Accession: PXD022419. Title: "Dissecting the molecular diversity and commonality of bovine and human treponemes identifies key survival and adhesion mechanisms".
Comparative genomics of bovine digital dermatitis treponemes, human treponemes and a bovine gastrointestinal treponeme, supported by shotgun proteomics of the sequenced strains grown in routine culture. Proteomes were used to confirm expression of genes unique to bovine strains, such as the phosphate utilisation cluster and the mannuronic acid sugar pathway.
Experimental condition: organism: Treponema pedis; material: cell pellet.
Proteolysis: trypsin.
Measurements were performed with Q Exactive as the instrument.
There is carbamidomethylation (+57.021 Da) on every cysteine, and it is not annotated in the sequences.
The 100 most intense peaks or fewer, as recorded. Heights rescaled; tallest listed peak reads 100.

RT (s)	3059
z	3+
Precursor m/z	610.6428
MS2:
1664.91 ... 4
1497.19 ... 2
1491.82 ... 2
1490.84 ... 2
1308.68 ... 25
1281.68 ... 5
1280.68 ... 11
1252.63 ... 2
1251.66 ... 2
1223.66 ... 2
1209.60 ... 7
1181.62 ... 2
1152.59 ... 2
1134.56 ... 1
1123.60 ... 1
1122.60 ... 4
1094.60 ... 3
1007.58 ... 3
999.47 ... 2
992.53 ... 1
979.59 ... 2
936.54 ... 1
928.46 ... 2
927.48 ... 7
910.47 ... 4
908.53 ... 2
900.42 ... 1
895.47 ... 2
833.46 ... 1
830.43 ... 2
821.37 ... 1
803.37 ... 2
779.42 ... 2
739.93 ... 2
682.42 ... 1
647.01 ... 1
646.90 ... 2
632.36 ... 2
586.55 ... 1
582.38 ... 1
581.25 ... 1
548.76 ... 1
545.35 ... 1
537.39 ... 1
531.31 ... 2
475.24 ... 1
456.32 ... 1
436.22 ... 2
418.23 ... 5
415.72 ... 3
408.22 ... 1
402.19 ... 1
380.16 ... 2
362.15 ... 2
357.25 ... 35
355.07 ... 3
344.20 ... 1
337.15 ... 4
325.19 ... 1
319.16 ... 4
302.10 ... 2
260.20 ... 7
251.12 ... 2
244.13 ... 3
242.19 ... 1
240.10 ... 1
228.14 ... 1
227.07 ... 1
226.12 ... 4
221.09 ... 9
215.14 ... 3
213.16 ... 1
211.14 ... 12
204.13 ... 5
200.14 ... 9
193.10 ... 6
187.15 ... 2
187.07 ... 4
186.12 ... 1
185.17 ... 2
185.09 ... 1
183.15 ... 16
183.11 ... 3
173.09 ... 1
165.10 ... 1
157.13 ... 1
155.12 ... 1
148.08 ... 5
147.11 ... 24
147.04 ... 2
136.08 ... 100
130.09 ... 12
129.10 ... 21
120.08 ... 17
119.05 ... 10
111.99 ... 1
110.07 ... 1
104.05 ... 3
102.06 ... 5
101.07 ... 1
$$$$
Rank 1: AKFDGSNTVMFTIVDGK
Certainty: firm, 99%
Elemental formula: C81H128N20O26S | Bond coverage: 10 of 16 | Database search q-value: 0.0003 | Order taken from the database: A1-K2, F3-T8
Interpreted peaks:
147.11: y1+
204.13: y2+
319.16: y3+
418.23: y4+
531.31: y5+
632.36: y6+
779.42: y7+
910.47: y8+
200.14: b2+
821.37: b8+
129.10: y1-H2O+
130.09: y1-NH3+
186.12: y2-H2O+
992.53: y9-NH3+
183.11: b2-NH3+
165.10: b3-H2O++
803.37: b8-H2O+
402.19: b8-H2O++
362.15: internal MFT-H2O
380.16: internal MFT
104.05: immonium M
120.08: immonium F